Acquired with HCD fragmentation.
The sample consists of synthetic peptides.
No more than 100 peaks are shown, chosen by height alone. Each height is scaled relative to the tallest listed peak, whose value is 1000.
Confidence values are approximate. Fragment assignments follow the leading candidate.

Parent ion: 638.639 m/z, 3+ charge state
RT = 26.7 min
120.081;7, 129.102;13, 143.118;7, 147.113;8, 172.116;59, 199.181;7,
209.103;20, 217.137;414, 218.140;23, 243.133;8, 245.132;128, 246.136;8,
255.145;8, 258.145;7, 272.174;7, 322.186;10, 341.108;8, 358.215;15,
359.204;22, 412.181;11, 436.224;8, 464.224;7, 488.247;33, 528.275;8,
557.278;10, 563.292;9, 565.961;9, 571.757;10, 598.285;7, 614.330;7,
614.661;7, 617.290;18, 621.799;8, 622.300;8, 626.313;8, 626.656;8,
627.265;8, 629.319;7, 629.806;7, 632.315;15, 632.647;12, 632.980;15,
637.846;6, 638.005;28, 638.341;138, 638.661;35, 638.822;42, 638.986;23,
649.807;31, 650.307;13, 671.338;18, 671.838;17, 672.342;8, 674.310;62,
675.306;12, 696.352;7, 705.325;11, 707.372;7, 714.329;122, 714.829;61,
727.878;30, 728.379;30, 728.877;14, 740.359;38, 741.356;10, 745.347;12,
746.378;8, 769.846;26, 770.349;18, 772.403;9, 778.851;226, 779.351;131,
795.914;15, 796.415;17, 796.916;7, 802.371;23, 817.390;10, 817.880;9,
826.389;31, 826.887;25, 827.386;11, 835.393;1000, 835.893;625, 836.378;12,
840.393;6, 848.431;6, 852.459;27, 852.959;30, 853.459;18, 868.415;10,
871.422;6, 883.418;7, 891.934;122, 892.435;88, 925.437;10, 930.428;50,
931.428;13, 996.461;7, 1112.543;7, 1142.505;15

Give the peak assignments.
{"272.174": "y2 +PR", "359.204": "y3 +S", "488.247": "y4 +E", "617.290": "y5 +E", "674.310": "y6 +G", "745.347": "y7 +A", "802.371": "y8 +G", "930.428": "y10 +GA", "1142.505": "y12 +PD", "571.757": "y12²⁺", "649.807": "y13²⁺ +R", "714.329": "y14²⁺ +E", "778.851": "y15²⁺ +E", "835.393": "y16²⁺ +L", "891.934": "y17²⁺ +I", "245.132": "b2 +MI", "358.215": "b3 +L", "772.403": "b6 +EER", "1112.543": "b10", "255.145": "y2-NH3", "826.389": "y16-H2O²⁺", "883.418": "y17-NH3²⁺", "598.285": "b5-H2O", "705.325": "b14-NH3²⁺", "769.846": "b15-NH3²⁺", "217.137": "a2", "243.133": "internal-LE", "528.275": "internal-LEER", "218.140": "a2 M+1", "246.136": "b2 M+1", "650.307": "y13²⁺ M+1", "714.829": "y14²⁺ M+1", "770.349": "b15-NH3²⁺ M+1", "779.351": "y15²⁺ M+1", "826.887": "y16-H2O²⁺ M+1", "827.386": "y16-H2O²⁺ M+2", "835.893": "y16²⁺ M+1", "892.435": "y17²⁺ M+1", "931.428": "y10 M+1"}

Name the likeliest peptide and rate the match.
MILEERPDGAGAGEESPR (0.99)

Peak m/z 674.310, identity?
mz=674.310; ion=y6; description=the last 6 residues (GEESPR), charge 1+